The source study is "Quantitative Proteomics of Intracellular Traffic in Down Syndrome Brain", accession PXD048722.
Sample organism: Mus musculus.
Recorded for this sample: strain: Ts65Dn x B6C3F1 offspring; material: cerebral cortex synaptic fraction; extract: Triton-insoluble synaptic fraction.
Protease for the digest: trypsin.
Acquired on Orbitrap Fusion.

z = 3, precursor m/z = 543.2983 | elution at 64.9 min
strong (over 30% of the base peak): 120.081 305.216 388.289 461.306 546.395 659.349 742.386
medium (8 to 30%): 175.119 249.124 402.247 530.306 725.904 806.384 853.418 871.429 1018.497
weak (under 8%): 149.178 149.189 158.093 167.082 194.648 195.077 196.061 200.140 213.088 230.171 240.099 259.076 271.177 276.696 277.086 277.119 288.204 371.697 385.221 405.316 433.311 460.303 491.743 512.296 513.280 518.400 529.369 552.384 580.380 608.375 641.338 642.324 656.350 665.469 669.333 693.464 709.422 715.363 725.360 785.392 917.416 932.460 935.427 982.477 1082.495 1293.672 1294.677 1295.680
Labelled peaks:
mz,ion
120.081,F immonium
742.386,y6-CH4SO
546.395,b2
305.216,cleaved tag
659.349,y5
871.429,y7-CH4SO
530.306,y4
1018.497,y8-CH4SO
175.119,y1
806.384,y6
402.247,y3
641.338,y5-H2O
288.204,y2
513.280,y4-NH3
529.369,b2-NH3
385.221,y3-NH3
935.427,y7
693.464,b3
709.422,internal K(tmtpro)FE
158.093,y1-NH3
665.469,a3
642.324,y5-NH3
917.416,y7-H2O
271.177,y2-NH3
1082.495,y8
518.400,a2
512.296,y4-H2O
Sequences that fit: {"IK(tmtpro)FEM(ox)EQNLR": 0.99}
Chemical formula: C65[13C]7H119N17[15N]2O21S; Theoretical neutral mass: 1626.8724 Da; Error: +0.4 ppm; Share of listed intensity explained: 58%; Cleavages seen: 8 of 9; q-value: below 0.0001; Taxon: Homo sapiens; Order not shown by the fragments: I1-K2